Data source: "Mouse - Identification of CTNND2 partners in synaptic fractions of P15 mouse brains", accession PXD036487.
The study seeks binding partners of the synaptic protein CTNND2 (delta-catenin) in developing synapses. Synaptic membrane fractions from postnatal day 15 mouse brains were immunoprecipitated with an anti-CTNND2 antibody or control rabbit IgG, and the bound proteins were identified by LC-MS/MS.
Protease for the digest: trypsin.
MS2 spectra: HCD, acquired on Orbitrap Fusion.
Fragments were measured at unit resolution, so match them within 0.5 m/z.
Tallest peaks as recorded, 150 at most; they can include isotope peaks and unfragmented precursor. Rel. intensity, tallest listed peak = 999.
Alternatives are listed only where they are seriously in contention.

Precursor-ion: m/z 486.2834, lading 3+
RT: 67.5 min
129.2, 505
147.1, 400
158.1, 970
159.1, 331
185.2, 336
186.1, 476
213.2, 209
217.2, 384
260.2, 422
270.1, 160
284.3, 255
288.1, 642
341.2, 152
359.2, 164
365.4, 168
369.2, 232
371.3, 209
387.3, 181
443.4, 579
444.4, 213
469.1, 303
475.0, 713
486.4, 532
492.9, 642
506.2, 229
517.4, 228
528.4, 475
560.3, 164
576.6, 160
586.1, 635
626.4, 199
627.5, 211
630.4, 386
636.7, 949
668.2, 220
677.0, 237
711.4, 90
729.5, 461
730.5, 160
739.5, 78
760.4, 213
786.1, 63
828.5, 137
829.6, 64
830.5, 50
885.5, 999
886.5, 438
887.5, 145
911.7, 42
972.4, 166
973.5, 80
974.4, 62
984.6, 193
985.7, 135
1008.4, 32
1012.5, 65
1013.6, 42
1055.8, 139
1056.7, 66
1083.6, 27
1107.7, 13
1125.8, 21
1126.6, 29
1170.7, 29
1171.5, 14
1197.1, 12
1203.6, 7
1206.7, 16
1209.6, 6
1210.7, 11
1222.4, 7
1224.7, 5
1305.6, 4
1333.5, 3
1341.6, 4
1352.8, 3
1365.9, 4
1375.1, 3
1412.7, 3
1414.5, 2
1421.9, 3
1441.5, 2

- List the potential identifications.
  NATDAVGVVLKELK
Conf.: firm

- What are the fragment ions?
  147.1 y1, 158.1 a2, 186.1 b2, 260.2 y2, 270.1 b3-NH3, 365.4 y6^2, 371.3 y3-H2O, 443.4 y8^2, 492.9 y9^2, 517.4 y4, 528.4 y10^2, 586.1 y11^2, 627.5 y12-H2O^2, 630.4 y5, 636.7 y12^2, 711.4 y6-H2O or b8-NH3, 729.5 y6, 730.5 y6 13C, 828.5 y7, 829.6 y7 13C, 885.5 y8, 886.5 y8 13C, 984.6 y9, 985.7 y9 13C, 1055.8 y10, 1056.7 y10 13C, 1170.7 y11, 1171.5 y11 13C